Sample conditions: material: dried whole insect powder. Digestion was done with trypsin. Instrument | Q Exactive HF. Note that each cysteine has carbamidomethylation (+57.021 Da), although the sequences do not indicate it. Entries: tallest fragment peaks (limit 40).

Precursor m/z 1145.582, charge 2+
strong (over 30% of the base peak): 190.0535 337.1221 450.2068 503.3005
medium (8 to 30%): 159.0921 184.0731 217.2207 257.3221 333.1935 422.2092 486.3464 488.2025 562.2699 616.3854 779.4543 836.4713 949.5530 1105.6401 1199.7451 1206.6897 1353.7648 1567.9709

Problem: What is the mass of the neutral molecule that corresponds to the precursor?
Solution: The value is 2289.149 Da, the product of (m/z − 1.00728) and 2.

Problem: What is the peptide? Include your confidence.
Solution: (ac)-M(ox)FLWDWFTGVLGYLGLWK
Reliability: 0.98

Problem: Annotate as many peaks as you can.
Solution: y2 at 333.19 | y4 at 503.30 | y5 at 616.39 | y6 at 779.45 | y7 at 836.47 | y8 at 949.55 | y10 at 1105.64 | y11 at 1206.69 | y12 at 1353.76 | b1 at 190.05 | b2 at 337.12 | b3 at 450.21 | a3 at 422.21 | FLWD internal at 562.27 | imm(W) at 159.09

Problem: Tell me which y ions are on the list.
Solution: y2, y4, y5, y6, y7, y8, y10, y11 and y12.